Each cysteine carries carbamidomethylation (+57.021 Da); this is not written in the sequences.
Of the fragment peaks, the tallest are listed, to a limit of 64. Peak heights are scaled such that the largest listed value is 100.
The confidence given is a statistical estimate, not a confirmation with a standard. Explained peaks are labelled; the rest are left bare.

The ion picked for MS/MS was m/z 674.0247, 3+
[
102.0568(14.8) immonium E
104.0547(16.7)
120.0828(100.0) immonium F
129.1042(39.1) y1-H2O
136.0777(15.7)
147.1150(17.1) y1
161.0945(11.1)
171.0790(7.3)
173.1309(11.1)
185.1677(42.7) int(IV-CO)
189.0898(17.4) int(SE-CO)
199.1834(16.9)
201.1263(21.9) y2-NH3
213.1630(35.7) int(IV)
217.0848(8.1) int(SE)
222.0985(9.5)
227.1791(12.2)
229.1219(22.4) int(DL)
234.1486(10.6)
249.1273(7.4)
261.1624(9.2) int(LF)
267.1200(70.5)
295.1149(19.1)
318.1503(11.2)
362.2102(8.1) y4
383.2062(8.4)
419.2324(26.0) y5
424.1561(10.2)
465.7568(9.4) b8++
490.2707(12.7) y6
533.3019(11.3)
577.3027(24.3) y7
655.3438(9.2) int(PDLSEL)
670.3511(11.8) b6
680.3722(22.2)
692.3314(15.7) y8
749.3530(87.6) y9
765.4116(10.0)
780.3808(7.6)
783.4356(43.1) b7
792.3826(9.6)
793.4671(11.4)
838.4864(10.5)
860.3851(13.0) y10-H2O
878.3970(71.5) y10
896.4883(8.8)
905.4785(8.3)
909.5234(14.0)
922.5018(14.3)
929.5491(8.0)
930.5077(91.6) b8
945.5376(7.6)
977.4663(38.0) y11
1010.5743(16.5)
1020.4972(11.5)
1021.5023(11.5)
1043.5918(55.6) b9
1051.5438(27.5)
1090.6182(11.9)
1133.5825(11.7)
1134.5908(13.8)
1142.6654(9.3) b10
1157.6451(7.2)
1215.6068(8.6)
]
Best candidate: KPDLSELFIVEGDSAGGSAK, 0.60 / DPKISEIFIVEGDSAGGSAK, 0.35
More than one peptide fits the precursor and some of the fragments.
Precursor neutral mass: 2019.052 Da

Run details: Conditions of this sample: material: bacterial cells; medium: meat simulation medium; time: exponential growth phase. The sample was digested using trypsin. Fragmentation by HCD; spectra measured on Q Exactive HF-X.